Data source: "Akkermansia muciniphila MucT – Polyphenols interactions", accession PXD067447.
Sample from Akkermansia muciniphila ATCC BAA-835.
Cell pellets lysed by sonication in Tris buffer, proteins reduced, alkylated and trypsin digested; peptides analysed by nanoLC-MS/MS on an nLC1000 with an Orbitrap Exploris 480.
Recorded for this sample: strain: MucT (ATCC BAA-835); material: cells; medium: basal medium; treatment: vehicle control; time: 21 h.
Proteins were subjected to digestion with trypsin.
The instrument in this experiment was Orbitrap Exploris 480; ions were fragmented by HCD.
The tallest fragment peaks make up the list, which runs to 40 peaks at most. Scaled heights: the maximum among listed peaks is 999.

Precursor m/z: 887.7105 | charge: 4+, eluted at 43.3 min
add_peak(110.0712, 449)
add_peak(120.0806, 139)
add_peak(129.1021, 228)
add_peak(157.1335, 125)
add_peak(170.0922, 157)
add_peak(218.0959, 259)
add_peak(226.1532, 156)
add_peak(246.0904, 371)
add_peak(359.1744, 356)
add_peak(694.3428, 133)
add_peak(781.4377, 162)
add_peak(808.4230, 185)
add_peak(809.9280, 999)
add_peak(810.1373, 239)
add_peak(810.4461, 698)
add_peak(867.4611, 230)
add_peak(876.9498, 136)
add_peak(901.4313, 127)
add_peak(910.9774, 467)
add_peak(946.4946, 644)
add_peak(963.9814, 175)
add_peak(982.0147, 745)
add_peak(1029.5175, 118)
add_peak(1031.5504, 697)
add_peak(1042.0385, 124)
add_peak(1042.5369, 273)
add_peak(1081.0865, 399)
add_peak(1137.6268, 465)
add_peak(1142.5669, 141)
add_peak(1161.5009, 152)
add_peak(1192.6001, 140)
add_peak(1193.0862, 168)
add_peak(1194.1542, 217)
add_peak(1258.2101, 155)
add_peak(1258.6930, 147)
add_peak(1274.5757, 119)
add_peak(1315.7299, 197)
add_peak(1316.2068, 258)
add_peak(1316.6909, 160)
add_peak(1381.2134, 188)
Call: NMITGAAQMDGAILVVAASDGPMPQTREHILLAR
Assignment confidence: probable, 90%
Modifications: none
Theoretical neutral mass: 3546.8109 Da
Backbone bonds with an ion: 14 of 33
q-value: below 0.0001
Organism: Akkermansia muciniphila
Measured neutral mass: 3546.813 Da
Order not shown by the fragments: N1-M2, T4-Q8, G11-A12, D20-G21, P22-R34
Fragment ions: 982.0147 = y18++, 1031.5504 = y19++, 946.4946 = y17++, 910.9774 = y16++, 1137.6268 = y21++, 110.0712 = imm. H, 1081.0865 = y20++, 246.0904 = b2, 359.1744 = b3, 218.0959 = a2, 867.4611 = y15++, 1194.1542 = y22++, 1315.7299 = y25++, 1381.2134 = y26++, 781.4377 = y13++, 1258.2101 = y24++, 1161.5009 = b12, 1274.5757 = b13